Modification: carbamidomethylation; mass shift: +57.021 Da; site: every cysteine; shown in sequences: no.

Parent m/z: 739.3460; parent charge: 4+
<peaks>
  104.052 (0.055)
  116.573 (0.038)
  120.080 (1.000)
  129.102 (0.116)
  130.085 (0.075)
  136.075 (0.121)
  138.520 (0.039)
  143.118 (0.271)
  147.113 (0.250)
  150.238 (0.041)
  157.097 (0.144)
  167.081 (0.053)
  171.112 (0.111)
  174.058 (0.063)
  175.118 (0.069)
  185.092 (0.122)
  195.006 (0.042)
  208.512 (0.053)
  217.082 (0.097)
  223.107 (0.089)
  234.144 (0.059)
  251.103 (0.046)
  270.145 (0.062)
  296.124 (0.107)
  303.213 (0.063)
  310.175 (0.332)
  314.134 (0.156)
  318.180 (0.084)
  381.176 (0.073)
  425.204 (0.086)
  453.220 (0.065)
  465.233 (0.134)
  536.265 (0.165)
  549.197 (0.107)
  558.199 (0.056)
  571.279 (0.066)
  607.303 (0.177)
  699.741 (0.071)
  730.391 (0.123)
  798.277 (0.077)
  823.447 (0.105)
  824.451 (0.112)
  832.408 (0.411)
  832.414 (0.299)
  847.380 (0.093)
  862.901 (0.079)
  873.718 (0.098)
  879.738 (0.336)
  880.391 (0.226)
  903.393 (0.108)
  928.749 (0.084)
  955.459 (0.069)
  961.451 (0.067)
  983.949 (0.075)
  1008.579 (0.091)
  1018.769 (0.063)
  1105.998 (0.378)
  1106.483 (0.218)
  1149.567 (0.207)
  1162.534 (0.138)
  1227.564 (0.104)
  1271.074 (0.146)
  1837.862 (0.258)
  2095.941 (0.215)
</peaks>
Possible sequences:
  GLFPSELDEELEDRPHEEPGAAAGSSSK 0.99
Modified residues: none; Molecular formula: C125H192N34O49; Matched intensity: 59%; Cleavages seen: 17 of 27; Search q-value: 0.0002
Peaks accounted for:
<peaks>
  104.052 (0.055) = n/a
  116.573 (0.038) = n/a
  120.080 (1.000) = imm F
  129.102 (0.116) = y1-H2O
  130.085 (0.075) = y1-NH3
  136.075 (0.121) = n/a
  138.520 (0.039) = n/a
  143.118 (0.271) = a2
  147.113 (0.250) = y1
  150.238 (0.041) = n/a
  157.097 (0.144) = internal-PS-CO
  167.081 (0.053) = internal-PS-H2O
  171.112 (0.111) = b2
  174.058 (0.063) = n/a
  175.118 (0.069) = n/a
  185.092 (0.122) = internal-PS
  195.006 (0.042) = n/a
  208.512 (0.053) = n/a
  217.082 (0.097) = internal-SE
  223.107 (0.089) = n/a
  234.144 (0.059) = y2
  251.103 (0.046) = n/a
  270.145 (0.062) = n/a
  296.124 (0.107) = internal-PSE-H2O
  303.213 (0.063) = n/a
  310.175 (0.332) = n/a
  314.134 (0.156) = internal-PSE
  318.180 (0.084) = b3
  381.176 (0.073) = n/a
  425.204 (0.086) = n/a
  453.220 (0.065) = n/a
  465.233 (0.134) = y5
  536.265 (0.165) = y6
  549.197 (0.107) = n/a
  558.199 (0.056) = n/a
  571.279 (0.066) = n/a
  607.303 (0.177) = y7
  699.741 (0.071) = n/a
  730.391 (0.123) = n/a
  798.277 (0.077) = n/a
  823.447 (0.105) = n/a
  824.451 (0.112) = n/a
  832.408 (0.411) = n/a
  832.414 (0.299) = y10
  847.380 (0.093) = y24+++
  862.901 (0.079) = y17++
  873.718 (0.098) = n/a
  879.738 (0.336) = y25+++
  880.391 (0.226) = n/a
  903.393 (0.108) = n/a
  928.749 (0.084) = y26+++
  955.459 (0.069) = n/a
  961.451 (0.067) = y11
  983.949 (0.075) = y19++
  1008.579 (0.091) = n/a
  1018.769 (0.063) = n/a
  1105.998 (0.378) = y21++
  1106.483 (0.218) = n/a
  1149.567 (0.207) = n/a
  1162.534 (0.138) = y22++
  1227.564 (0.104) = y13
  1271.074 (0.146) = n/a
  1837.862 (0.258) = y18
  2095.941 (0.215) = y20
</peaks>

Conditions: The protease here was trypsin. For these measurements the instrument was Orbitrap Fusion Lumos.